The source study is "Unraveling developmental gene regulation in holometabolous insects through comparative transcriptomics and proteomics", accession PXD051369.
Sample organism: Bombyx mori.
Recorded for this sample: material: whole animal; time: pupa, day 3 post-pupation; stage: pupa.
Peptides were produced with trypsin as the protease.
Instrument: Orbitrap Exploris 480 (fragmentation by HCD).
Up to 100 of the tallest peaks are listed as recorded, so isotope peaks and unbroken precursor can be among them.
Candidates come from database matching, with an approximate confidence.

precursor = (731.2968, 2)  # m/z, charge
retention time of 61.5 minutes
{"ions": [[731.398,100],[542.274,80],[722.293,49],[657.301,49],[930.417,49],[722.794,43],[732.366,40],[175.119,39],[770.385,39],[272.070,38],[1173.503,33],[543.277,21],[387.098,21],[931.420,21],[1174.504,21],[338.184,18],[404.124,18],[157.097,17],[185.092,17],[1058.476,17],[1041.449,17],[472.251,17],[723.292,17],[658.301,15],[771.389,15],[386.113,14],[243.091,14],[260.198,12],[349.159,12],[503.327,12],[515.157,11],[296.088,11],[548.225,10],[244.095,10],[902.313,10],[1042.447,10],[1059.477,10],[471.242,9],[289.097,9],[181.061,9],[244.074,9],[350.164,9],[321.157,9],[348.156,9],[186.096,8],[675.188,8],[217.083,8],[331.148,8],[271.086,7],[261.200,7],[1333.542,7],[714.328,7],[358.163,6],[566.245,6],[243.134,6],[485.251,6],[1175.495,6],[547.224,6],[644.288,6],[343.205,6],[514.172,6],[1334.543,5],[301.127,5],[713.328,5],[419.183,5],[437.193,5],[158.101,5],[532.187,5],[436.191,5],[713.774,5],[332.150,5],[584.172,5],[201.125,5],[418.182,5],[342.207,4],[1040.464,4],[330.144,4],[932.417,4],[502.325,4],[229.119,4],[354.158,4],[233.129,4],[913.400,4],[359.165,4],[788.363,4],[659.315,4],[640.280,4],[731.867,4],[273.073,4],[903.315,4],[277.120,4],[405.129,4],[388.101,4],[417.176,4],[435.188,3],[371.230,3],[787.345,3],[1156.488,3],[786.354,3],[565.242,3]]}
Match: QC[Carbamidomethyl]DQC[Carbamidomethyl]LDGFYR [confident]
Calculated mass: 1460.5813 Da
Error: -1.5 ppm
Share of listed intensity explained: 61%
Measured neutral mass: 1460.579 Da
Order not fixed by the main ion series: none
What each peak is: 175.119: y1, 201.125: int(LD-CO), 229.119: int(LD), 244.095: int(DQ), 271.086: b2-H2O, 272.070: b2-NH3, 273.073: b2-NH3 isotope, 289.097: b2, 321.157: y2-NH3, 338.184: y2, 386.113: b3-H2O, 387.098: b3-NH3, 388.101: b3-NH3 isotope, 404.124: b3, 405.129: b3 isotope, 485.251: y3, 514.172: b4-H2O, 515.157: b4-NH3, 532.187: b4, 542.274: y4, 543.277: y4 isotope, 640.280: y5-NH3, 657.301: y5, 658.301: y5 isotope, 675.188: b5-NH3, 722.293: prec-H2O++, 722.794: prec-H2O++ isotope, 723.292: prec-H2O++ 2nd isotope, 770.385: y6, 771.389: y6 isotope, 902.313: b7-H2O, 903.315: b7-H2O isotope, 930.417: y7, 931.420: y7 isotope, 932.417: y7 2nd isotope, 1040.464: y8-H2O, 1041.449: y8-NH3, 1042.447: y8-NH3 isotope, 1058.476: y8, 1059.477: y8 isotope, 1173.503: y9, 1174.504: y9 isotope, 1333.542: y10, 1334.543: y10 isotope